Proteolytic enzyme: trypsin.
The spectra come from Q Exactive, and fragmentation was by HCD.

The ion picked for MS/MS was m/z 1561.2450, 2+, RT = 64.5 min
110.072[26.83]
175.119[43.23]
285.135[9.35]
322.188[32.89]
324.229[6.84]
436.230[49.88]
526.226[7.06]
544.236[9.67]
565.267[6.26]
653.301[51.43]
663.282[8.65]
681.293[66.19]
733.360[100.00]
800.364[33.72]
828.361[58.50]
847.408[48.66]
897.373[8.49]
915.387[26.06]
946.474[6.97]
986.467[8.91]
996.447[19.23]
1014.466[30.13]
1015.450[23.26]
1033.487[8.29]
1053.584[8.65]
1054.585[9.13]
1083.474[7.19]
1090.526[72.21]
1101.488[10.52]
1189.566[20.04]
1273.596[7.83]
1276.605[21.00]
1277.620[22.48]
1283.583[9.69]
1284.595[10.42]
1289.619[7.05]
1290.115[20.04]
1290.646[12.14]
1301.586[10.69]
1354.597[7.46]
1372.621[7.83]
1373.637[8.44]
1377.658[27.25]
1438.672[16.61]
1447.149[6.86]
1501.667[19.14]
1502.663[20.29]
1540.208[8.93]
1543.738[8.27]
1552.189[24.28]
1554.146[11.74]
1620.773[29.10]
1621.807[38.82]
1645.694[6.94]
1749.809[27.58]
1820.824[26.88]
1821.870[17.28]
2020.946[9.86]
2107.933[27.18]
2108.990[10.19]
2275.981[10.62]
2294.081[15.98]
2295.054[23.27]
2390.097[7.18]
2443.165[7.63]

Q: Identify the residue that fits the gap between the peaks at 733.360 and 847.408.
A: A gap of 114.048 fits asparagine (N), residue mass 114.043.

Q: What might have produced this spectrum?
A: TEQGGAHFSVSSLAEGSVTSVGSVNPAENFR
Confidence: confident, 99%
Also possible: none found

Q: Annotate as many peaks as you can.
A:
- Imm-H, 110.072
- y1, 175.119
- y2, 322.188
- y3, 436.230
- b6-H2O, 526.226
- b6, 544.236
- y4, 565.267
- b7-H2O, 663.282
- b7, 681.293
- y6, 733.360
- a8, 800.364
- b8, 828.361
- y7, 847.408
- b9-H2O, 897.373
- b9, 915.387
- y8, 946.474
- a10, 986.467
- b10-H2O, 996.447
- b10, 1014.466
- y9, 1033.487
- b11-H2O, 1083.474
- y10, 1090.526
- b11, 1101.488
- y11, 1189.566
- y12, 1276.605
- b13-H2O, 1283.583
- b13-NH3, 1284.595
- y25++, 1289.619
- y25++ isotope, 1290.115
- b13, 1301.586
- b14, 1372.621
- y28-NH3++, 1373.637
- y13, 1377.658
- b15, 1501.667
- b15 isotope, 1502.663
- y16, 1620.773
- y17, 1749.809
- y20, 2020.946
- y23, 2294.081

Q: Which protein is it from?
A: X-ray repair cross-complementing protein 5 (XRCC5, P13010), residues 569 to 599.

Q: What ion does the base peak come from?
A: You are looking at y6 at m/z 733.360, which corresponds to the last 6 residues (PAENFR), charge 1+.